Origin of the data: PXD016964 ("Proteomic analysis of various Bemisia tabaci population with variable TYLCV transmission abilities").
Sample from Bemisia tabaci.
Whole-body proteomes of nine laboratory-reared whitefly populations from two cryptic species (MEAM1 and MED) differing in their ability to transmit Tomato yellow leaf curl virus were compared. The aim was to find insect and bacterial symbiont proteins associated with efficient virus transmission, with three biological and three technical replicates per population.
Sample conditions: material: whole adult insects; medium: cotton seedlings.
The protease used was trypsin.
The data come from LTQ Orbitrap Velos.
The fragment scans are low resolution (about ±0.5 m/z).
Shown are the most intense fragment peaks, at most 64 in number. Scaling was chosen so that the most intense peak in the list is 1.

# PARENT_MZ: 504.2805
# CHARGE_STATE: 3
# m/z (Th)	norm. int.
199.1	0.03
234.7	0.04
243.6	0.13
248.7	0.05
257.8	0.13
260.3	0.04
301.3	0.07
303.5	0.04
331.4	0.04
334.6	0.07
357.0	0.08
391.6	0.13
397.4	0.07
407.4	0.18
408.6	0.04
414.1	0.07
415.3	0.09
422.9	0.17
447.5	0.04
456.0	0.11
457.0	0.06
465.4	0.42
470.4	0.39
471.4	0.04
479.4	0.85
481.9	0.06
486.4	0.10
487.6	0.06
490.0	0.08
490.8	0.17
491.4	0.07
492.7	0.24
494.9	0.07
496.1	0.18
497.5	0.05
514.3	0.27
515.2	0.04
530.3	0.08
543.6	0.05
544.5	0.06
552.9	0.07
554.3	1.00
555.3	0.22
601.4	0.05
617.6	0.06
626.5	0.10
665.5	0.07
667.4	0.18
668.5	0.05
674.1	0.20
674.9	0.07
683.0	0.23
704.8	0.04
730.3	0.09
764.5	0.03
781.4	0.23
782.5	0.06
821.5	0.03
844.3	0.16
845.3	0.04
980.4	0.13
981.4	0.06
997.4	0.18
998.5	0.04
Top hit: KGQTVSENLFFLK (confidence 0.99)
Modified residues: none | Formula: C70H111N17O20 | Intensity explained: 60% | Backbone bonds with an ion: 8 of 12 | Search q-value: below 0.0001 | From protein: Ubiquitin carboxyl-terminal hydrolase (BEMITA_LOCUS9806, A0A9P0C5Y3) | Neutral mass: 1509.820 Da | Order not fixed by the main ion series: K1-T4, L12-K13
Annotated peaks: 554.3 y4, 479.4 b9++, 470.4 b9-H2O++, 514.3 b5, 683.0 b12++ or y12-H2O++, 781.4 y6, 555.3 y4 isotope, 667.4 y5, 997.4 y8, 422.9 b8++, 844.3 b8, 257.8 b5++, 391.6 y6++, 456.0 y7++, 626.5 b11++, 730.3 b7, 415.3 b4, 301.3 b6++, 552.9 b10++, 782.5 y6 isotope, 601.4 b6, 668.5 y5 isotope, 515.2 b5 isotope, 998.5 y8 isotope, 845.3 b8 isotope, 260.3 y2